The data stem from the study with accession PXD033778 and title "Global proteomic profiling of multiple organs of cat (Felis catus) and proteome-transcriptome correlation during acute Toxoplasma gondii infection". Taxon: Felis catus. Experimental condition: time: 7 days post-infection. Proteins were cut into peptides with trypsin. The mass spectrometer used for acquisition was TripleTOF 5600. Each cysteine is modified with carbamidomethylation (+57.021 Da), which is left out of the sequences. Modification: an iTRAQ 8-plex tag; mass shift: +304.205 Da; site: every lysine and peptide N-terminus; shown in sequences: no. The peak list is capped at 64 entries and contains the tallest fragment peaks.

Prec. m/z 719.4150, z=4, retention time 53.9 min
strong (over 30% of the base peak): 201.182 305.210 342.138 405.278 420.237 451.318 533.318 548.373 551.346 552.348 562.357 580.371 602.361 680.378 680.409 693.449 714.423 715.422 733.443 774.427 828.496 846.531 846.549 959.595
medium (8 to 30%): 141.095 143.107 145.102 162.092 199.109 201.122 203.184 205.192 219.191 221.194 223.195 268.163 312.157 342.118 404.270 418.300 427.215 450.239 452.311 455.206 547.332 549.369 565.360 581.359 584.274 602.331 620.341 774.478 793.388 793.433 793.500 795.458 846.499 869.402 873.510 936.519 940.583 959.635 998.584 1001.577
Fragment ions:
y(1) +K: 451.318
y(2) +E: 580.371
y(3) +L: 693.449
y(5) +DQ: 936.519
b(1) +D: 420.237
b(2) +L: 533.318
b(4) +SL: 733.443
b(5) +L: 846.531
b(6) +I: 959.595
y(2)-H2O: 562.357
b(4)-H2O: 715.422
Top candidate: DLSLLILLPEDIEGLDQLEK (prob. 0.90)
Precursor mass error: -5.3 ppm | Intensity explained: 22% | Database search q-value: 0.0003 | From protein: Serpin B10 (SERPINB10, A0ABI7X796) | Position in protein: 246-265 | Species: Felis catus | Neutral mass: 2873.631 Da | Order taken from the database: S3-L4, L7-L15, D16-Q17